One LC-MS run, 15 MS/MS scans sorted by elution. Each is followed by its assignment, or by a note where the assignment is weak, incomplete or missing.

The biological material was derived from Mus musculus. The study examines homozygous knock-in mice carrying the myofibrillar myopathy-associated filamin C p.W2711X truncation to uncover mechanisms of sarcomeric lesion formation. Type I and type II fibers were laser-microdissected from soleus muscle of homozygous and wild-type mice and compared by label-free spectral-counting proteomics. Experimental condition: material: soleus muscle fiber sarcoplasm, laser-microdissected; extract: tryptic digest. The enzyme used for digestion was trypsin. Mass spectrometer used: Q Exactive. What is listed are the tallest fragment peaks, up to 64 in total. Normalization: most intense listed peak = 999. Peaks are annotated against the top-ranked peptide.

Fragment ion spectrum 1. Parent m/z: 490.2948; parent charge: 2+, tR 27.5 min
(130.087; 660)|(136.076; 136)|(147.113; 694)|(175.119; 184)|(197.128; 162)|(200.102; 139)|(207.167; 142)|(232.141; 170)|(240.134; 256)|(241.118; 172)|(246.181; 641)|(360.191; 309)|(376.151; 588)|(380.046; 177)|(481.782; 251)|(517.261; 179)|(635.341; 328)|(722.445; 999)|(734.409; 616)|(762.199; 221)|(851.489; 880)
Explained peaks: y1-NH3 = 130.087; immonium Y = 136.076; y1 = 147.113; b2-H2O = 240.134; b2-NH3 = 241.118; y2 = 246.181; precursor-NH3++ = 481.782; b5 = 635.341; y6 = 722.445; b6 = 734.409; y7 = 851.489
Potential peptides:
- KEYTIVVK (confidence 0.99)
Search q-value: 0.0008

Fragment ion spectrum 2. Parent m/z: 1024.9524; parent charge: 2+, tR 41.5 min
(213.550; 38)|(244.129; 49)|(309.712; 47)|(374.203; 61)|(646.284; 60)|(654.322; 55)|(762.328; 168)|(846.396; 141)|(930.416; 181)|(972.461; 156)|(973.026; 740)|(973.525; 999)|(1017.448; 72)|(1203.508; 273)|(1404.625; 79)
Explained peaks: b2 = 244.129; b5 = 646.284; y7 = 762.328; b7 = 846.396; y9 = 930.416; y10 = 1017.448; y12 = 1203.508
Potential peptides:
- KDSEWSLGESPAGGEEQDK (confidence 0.90)
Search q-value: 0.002

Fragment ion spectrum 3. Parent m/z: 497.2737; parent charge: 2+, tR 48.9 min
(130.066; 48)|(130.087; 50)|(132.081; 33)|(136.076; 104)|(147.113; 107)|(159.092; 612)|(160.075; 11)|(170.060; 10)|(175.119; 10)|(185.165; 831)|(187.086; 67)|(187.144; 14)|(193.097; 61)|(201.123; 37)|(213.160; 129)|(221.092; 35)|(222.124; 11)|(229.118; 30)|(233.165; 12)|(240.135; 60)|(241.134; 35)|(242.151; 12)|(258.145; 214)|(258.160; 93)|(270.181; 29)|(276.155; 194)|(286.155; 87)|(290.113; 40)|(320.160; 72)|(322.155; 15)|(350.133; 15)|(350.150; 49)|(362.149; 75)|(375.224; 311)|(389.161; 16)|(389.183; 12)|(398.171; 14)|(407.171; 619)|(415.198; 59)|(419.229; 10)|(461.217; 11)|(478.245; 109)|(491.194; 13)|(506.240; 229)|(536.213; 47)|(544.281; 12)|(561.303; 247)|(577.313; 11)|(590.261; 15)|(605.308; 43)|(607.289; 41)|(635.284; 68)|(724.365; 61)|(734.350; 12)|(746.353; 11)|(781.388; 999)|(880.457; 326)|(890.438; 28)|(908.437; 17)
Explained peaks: y1-NH3 = 130.087; immonium Y = 136.076; y1 = 147.113; immonium W = 159.092; a2 = 185.165; internal GY-CO = 193.097; internal VE-CO = 201.123; b2 = 213.160; internal GY = 221.092; internal VE = 229.118; y2-H2O = 258.145; internal WV-CO = 258.160; b3 = 270.181; y2 = 276.155; internal WV = 286.155; internal VGY = 320.160; internal YW-CO = 322.155; internal YW = 350.150; y3 = 375.224; internal GYW = 407.171; internal WVE = 415.198; internal VGYW = 506.240; y4-NH3 = 544.281; y4 = 561.303; y5 = 724.365; y6 = 781.388; y7 = 880.457
Potential peptides:
- IVGYWVEK (confidence 0.99)
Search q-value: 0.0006

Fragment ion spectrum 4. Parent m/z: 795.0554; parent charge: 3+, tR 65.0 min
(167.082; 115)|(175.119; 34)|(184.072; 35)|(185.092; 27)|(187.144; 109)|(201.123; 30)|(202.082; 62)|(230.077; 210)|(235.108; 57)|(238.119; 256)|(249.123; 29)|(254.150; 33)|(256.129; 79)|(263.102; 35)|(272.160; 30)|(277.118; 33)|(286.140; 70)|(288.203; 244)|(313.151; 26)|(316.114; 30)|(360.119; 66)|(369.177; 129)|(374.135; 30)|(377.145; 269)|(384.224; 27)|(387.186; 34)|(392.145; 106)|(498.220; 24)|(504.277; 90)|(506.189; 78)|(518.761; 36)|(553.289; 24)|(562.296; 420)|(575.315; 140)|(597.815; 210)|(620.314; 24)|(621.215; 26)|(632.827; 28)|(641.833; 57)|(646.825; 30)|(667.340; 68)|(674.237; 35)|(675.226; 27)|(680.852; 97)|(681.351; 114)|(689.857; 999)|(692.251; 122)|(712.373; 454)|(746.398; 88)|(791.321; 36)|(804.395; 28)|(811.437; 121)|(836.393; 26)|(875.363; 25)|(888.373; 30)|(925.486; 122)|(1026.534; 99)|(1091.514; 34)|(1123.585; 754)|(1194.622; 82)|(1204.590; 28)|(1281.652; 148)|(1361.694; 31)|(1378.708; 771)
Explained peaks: internal PS-H2O = 167.082; y1 = 175.119; internal PS = 185.092; internal VT = 201.123; a2 = 202.082; b2 = 230.077; internal DF-CO = 235.108; internal PSA-H2O = 238.119; internal FE-CO = 249.123; internal AVT-H2O = 254.150; internal PSA = 256.129; internal DF = 263.102; internal AVT = 272.160; internal FE = 277.118; internal DAV = 286.140; y2 = 288.203; internal PTN = 313.151; internal EDA = 316.114; b3-NH3 = 360.119; internal DFE-H2O = 374.135; b3 = 377.145; internal DAVT = 387.186; internal DFE = 392.145; y4 = 504.277; b4 = 506.189; y10-H2O++ = 553.289; y10++ = 562.296; y5 = 575.315; y11++ = 597.815; internal PTNVHA = 620.314; b5 = 621.215; b6-H2O = 674.237; b6-NH3 = 675.226; y13-H2O++ = 680.852; y13-NH3++ = 681.351; y13++ = 689.857; b6 = 692.251; y6 = 712.373; y14++ = 746.398; b7 = 791.321; y7 = 811.437; y8 = 925.486; y9 = 1026.534; y10 = 1123.585; y11 = 1194.622; y12 = 1281.652; y13 = 1378.708
Potential peptides:
- NDFEDAVTIPSAPTNVHASEIR (confidence 0.99)
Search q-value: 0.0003

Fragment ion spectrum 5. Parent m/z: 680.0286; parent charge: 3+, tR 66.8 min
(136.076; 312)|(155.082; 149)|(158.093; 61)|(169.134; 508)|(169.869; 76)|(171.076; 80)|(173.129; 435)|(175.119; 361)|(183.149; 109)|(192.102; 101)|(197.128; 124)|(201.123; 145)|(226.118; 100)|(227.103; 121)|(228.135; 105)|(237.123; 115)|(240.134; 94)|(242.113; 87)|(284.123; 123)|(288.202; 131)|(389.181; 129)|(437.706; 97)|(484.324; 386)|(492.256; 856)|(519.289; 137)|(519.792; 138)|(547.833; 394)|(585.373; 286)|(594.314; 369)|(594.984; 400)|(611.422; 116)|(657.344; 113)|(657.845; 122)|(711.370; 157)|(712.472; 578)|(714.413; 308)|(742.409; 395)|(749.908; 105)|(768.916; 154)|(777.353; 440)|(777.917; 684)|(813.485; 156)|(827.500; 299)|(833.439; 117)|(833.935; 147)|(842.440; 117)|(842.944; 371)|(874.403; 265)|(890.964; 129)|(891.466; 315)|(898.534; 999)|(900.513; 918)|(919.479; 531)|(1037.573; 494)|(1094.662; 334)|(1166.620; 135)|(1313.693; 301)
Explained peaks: internal GP = 155.082; y1-NH3 = 158.093; a2 = 173.129; y1 = 175.119; b2 = 201.123; internal PE = 227.103; b3-H2O = 240.134; internal GPE = 284.123; y4 = 484.324; y9++ = 519.289; y9++ 13C = 519.792; y5 = 585.373; y16+++ = 594.314; y11++ = 657.344; y11++ 13C = 657.845; y6 = 714.413; y14-H2O++ = 768.916; y14++ = 777.917; y7 = 813.485; y15-H2O++ = 833.439; y15-NH3++ = 833.935; y15++ = 842.440; y16++ = 890.964; y8 = 900.513; y17++ = 919.479; y9 = 1037.573; y10 = 1166.620; y11 = 1313.693
Potential peptides:
- VTGPEGALFEHSVETPLVR (confidence 0.90)
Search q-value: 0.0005
Probable second peptide in the scan: YTPVADTPILIR (2+, m/z 679.89): y2 = 288.202; y5 = 611.422; y6 = 712.472; y7 = 827.500; y8 = 898.534; y10 = 1094.662

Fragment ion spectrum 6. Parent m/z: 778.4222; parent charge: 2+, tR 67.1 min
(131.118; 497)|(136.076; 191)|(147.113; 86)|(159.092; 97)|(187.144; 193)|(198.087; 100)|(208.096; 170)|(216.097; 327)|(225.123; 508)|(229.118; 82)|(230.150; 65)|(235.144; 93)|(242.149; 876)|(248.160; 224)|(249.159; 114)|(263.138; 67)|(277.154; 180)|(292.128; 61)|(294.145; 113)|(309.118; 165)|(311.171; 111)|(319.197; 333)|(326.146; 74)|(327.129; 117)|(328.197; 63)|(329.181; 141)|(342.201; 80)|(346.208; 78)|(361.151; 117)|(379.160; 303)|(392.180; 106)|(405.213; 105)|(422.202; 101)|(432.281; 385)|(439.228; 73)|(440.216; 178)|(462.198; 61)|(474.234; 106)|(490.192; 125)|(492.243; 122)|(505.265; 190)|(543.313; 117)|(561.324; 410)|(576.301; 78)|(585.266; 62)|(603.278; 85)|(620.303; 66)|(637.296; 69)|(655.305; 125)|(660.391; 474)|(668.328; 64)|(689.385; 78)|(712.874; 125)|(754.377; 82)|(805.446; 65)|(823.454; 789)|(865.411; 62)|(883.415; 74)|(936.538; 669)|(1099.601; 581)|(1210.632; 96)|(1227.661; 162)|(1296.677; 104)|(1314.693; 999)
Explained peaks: immonium Y = 136.076; y1 = 147.113; internal QS-H2O = 198.087; internal QS = 216.097; b2-NH3 = 225.123; internal VE = 229.118; y2-H2O = 230.150; internal YV-CO = 235.144; b2 = 242.149; y2 = 248.160; internal YL-CO = 249.159; internal YV = 263.138; internal YL = 277.154; internal QY = 292.128; b3-H2O = 311.171; y3 = 319.197; b3 = 329.181; internal VEL = 342.201; internal SQY-H2O = 361.151; internal SQY = 379.160; internal YVE = 392.180; internal QYL = 405.213; y4 = 432.281; b4-H2O = 439.228; b4-NH3 = 440.216; internal SQYL = 492.243; internal LYVE = 505.265; y5-H2O = 543.313; y5 = 561.324; b5-NH3 = 603.278; b5 = 620.303; y6 = 660.391; y12-H2O++ = 712.874; y7-H2O = 805.446; y7 = 823.454; y8 = 936.538; y9 = 1099.601; y10-NH3 = 1210.632; y10 = 1227.661; y11-H2O = 1296.677; y11 = 1314.693
Potential peptides:
- LQSQYLYVELATK (confidence 0.99)
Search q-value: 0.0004

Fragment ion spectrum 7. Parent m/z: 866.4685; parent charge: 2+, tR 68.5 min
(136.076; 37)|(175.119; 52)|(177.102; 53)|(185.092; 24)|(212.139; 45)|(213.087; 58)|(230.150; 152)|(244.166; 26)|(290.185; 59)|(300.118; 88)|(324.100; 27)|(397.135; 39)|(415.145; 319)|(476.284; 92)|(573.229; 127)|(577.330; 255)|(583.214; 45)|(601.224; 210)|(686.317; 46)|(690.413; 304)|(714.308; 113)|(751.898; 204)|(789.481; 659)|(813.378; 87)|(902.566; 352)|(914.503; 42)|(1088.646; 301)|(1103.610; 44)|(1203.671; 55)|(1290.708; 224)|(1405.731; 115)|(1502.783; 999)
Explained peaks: y1 = 175.119; internal PD-CO = 185.092; b2-H2O = 212.139; internal PD = 213.087; b2 = 230.150; internal PDS = 300.118; internal PDSD = 415.145; y4 = 476.284; y5 = 577.330; internal PDSDW = 601.224; y6 = 690.413; internal PDSDWI = 714.308; y13++ = 751.898; y7 = 789.481; y8 = 902.566; y9 = 1088.646; y10 = 1203.671; y11 = 1290.708; y12 = 1405.731; y13 = 1502.783
Potential peptides:
- TKPDSDWIVITSTLR (confidence 0.99)
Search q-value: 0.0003

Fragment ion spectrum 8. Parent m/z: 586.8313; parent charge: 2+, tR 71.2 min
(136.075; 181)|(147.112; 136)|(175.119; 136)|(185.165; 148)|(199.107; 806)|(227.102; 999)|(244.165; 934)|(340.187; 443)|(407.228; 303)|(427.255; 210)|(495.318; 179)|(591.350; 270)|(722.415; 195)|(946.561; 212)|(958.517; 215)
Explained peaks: y1 = 147.112; a2 = 199.107; b2 = 227.102; y2 = 244.165; b3 = 340.187; y8 = 946.561
Potential peptides:
- EPLISFLEPK (confidence 0.85)
- other (confidence 0.15)
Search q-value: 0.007

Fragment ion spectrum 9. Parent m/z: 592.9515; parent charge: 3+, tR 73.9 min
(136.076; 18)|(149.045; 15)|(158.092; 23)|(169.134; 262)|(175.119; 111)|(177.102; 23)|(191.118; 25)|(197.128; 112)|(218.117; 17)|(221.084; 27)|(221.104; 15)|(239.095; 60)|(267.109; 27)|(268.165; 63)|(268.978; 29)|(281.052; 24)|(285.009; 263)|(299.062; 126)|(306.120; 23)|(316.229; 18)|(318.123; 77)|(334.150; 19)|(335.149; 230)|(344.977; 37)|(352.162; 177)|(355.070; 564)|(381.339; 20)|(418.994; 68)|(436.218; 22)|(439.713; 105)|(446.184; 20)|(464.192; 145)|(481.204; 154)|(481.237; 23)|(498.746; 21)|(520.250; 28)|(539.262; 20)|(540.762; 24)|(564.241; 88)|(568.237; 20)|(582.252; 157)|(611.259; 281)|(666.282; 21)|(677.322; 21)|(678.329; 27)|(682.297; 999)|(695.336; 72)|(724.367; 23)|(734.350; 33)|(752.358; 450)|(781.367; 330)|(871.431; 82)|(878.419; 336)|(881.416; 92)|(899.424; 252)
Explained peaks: y1-NH3 = 158.092; internal PV-CO = 169.134; y1 = 175.119; internal PV = 197.128; internal HE = 267.109; internal PVA = 268.165; y2-NH3 = 318.123; b3-H2O = 334.150; y2 = 335.149; b3 = 352.162; y7++ = 439.713; y3-H2O = 446.184; y3 = 464.192; b4 = 481.204; internal HETL = 481.237; b9++ = 498.746; b5-H2O = 564.241; b5 = 582.252; y4 = 611.259; b6-H2O = 677.322; y5 = 682.297; b6 = 695.336; a7 = 724.367; b7-H2O = 734.350; b7 = 752.358; y6 = 781.367; a8 = 871.431; y7 = 878.419; b8-H2O = 881.416; b8 = 899.424
Potential peptides:
- DVHETLGFPVAFEC[Carbamidomethyl]R (confidence 0.99)
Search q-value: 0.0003

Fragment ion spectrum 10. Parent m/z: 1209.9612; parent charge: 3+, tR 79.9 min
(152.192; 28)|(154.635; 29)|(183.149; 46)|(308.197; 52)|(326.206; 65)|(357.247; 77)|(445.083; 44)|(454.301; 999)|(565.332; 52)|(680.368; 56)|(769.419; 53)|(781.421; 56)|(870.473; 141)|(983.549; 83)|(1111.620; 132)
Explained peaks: internal PPL = 308.197; y3 = 357.247; y4 = 454.301; y5-H2O = 565.332; internal PIERPS = 680.368; y6 = 769.419; b7 = 781.421; y7 = 870.473; y8 = 983.549; y9 = 1111.620
Potential peptides:
- VADPIERPSPPVNLNASEQTQSSVQLTWEPPLK (confidence 0.60)
- other (confidence 0.40)

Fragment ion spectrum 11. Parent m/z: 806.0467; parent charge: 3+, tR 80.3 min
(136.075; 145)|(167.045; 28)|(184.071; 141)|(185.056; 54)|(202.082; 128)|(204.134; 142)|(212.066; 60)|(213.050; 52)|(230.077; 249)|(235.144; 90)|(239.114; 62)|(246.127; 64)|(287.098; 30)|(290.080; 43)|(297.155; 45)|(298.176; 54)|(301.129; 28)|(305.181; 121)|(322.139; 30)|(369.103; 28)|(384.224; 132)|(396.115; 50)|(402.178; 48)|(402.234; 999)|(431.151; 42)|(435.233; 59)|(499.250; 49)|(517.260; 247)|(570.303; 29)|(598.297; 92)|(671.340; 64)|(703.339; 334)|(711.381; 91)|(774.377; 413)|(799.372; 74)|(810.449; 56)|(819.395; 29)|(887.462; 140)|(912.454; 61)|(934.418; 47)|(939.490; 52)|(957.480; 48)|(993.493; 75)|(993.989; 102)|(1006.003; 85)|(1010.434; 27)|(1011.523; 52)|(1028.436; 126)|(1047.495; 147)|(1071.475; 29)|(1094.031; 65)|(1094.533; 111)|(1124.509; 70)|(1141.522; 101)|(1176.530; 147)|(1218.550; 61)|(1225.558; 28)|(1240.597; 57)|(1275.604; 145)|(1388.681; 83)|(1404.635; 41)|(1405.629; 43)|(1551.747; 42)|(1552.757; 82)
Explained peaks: immonium Y = 136.075; a2 = 202.082; y2 = 204.134; b2-H2O = 212.066; b2-NH3 = 213.050; b2 = 230.077; internal TH = 239.114; b3 = 287.098; internal EC[Carbamidomethyl] = 290.080; internal PVT = 298.176; internal HY = 301.129; y3 = 305.181; y4-H2O = 384.224; internal THY = 402.178; y4 = 402.234; b5 = 431.151; y8-H2O++ = 435.233; y5-H2O = 499.250; y5 = 517.260; internal PVTHY = 598.297; y6 = 703.339; internal PVTHYI = 711.381; y7 = 774.377; y8 = 887.462; y17++ = 993.493; y17++ 13C = 993.989; b10-H2O = 1010.434; b10 = 1028.436; y9 = 1047.495; y20++ = 1094.031; y20++ 13C = 1094.533; b11-NH3 = 1124.509; b11 = 1141.522; y10 = 1176.530; b12 = 1240.597; y11 = 1275.604; y12 = 1388.681; y13 = 1551.747
Potential peptides:
- NDGGSPVTHYIVEC[Carbamidomethyl]LAWDPTGK (confidence 0.99)
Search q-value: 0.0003
Probable second peptide in the scan: VYGSPPISVLWFHDGNEISSGR (3+, m/z 806.40): y8 = 819.395; y9 = 934.418; y10 = 1071.475; y11 = 1218.550; y12 = 1404.635

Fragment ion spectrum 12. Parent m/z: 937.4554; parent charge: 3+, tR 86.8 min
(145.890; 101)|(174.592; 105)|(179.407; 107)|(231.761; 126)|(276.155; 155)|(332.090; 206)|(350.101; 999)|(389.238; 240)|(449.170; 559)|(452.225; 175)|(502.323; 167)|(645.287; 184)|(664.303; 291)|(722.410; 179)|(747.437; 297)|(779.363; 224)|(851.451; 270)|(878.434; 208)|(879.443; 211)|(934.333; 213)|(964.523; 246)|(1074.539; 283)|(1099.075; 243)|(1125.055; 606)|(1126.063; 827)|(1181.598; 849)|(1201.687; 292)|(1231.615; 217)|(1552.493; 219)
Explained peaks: y2 = 276.155; b3-H2O = 332.090; b3 = 350.101; y3 = 389.238; b4 = 449.170; y4 = 502.323; b6-H2O = 645.287; y6 = 722.410; y7 = 851.451; y19++ = 1074.539; y20++ = 1125.055; y21++ = 1181.598
Potential peptides:
- DSM[Oxidation]VLTWTRPVDDGGAEIEGYILEK (confidence 0.90)
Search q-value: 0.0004

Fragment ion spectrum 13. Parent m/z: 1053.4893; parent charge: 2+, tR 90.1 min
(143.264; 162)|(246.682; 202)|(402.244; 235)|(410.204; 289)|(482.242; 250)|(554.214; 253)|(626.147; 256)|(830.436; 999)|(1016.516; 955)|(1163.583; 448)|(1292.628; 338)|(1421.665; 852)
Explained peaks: y3 = 402.244; b7-H2O = 554.214; y7 = 830.436; y8 = 1016.516; y9 = 1163.583; y10 = 1292.628; y11 = 1421.665
Potential peptides:
- EEAGGAGLEEFWGELEVQR (confidence 0.90)
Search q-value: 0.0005

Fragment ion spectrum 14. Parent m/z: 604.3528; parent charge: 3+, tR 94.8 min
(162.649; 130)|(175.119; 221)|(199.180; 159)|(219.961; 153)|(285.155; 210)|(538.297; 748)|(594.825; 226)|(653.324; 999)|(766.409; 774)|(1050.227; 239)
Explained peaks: y1 = 175.119; a2 = 199.180; internal QGV = 285.155; y4 = 538.297; y5 = 653.324; y6 = 766.409
Potential peptides:
- LLLQGVPPNIIDSYLR (confidence 0.90)
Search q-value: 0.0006

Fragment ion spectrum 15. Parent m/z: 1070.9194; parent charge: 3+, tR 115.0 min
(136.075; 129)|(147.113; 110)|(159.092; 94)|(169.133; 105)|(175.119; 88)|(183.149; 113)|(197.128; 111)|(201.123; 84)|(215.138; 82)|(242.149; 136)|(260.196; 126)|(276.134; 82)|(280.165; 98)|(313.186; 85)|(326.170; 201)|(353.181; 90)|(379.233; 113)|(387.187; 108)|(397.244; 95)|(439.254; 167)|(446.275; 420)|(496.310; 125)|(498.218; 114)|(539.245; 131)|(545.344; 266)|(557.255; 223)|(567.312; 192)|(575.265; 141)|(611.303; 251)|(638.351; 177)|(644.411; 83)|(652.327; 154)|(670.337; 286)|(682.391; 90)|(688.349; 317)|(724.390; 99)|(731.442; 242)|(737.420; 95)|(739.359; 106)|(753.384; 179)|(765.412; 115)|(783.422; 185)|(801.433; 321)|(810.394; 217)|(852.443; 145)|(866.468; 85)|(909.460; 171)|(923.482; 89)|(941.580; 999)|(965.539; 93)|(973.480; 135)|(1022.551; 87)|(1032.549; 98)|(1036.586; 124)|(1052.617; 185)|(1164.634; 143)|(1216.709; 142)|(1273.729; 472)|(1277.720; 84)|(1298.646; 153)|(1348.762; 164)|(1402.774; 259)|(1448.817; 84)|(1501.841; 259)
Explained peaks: y1 = 147.113; immonium W = 159.092; internal PV-CO = 169.133; internal PV = 197.128; b2 = 201.123; internal TL = 215.138; internal LQ = 242.149; y2 = 260.196; internal FQ = 276.134; internal LQA = 313.186; internal PVE = 326.170; b4 = 387.187; internal PISV = 397.244; internal PVEL = 439.254; y3 = 446.275; internal PISVV = 496.310; y4 = 545.344; b6-H2O = 557.255; internal PVELQ = 567.312; b6 = 575.265; internal PVELQA = 638.351; y5 = 644.411; b7-H2O = 670.337; internal PISVVW = 682.391; b7 = 688.349; y6 = 731.442; b8-H2O = 783.422; b8 = 801.433; y8 = 941.580; b10 = 973.480; y9-NH3 = 1052.617; y10 = 1216.709; y11 = 1273.729; b13 = 1298.646; y12 = 1402.774; y13 = 1501.841
Potential peptides:
- LSDASTLIGDPVELQAVVEGFQPISVVWLK (confidence 0.99)
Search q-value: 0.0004